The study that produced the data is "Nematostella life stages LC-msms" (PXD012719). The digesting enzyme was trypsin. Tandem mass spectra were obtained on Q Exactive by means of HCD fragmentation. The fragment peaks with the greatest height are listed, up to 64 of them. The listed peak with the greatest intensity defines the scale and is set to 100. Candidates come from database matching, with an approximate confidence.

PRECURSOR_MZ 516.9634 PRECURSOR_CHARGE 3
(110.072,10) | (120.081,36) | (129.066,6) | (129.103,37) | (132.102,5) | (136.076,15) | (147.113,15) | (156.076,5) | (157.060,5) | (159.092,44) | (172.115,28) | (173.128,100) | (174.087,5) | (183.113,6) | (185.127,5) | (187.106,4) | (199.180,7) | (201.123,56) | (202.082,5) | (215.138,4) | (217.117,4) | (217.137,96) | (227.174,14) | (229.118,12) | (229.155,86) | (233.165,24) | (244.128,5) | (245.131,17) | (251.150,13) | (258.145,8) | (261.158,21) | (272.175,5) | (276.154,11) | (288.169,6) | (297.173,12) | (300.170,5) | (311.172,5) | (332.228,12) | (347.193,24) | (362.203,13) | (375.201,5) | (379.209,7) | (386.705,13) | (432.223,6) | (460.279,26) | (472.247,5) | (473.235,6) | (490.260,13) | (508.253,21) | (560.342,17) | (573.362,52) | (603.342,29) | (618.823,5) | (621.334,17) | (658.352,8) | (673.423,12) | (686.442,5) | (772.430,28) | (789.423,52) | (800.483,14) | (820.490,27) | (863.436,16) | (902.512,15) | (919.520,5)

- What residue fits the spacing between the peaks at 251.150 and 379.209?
  The distance between the peaks is 128.059, which fits the residue mass of glutamine (Q), 128.059.

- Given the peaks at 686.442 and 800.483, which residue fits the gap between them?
  A residue mass of 114.043, that of asparagine (N), matches the observed gap of 114.041.

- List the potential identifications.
  LHQELQNILLAEK, confident, 99%

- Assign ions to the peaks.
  {"147.113": "y1 +K", "276.154": "y2 +E", "347.193": "y3 +A", "460.279": "y4 +L", "573.362": "y5 +L", "686.442": "y6 +I", "800.483": "y7 +N", "251.150": "b2 +LH", "379.209": "b3 +Q", "508.253": "b4 +E", "621.334": "b5 +L", "311.172": "b5++", "375.201": "b6++ +Q", "863.436": "b7 +N", "432.223": "b7++", "129.103": "y1-H2O", "258.145": "y2-H2O", "110.072": "imm H"}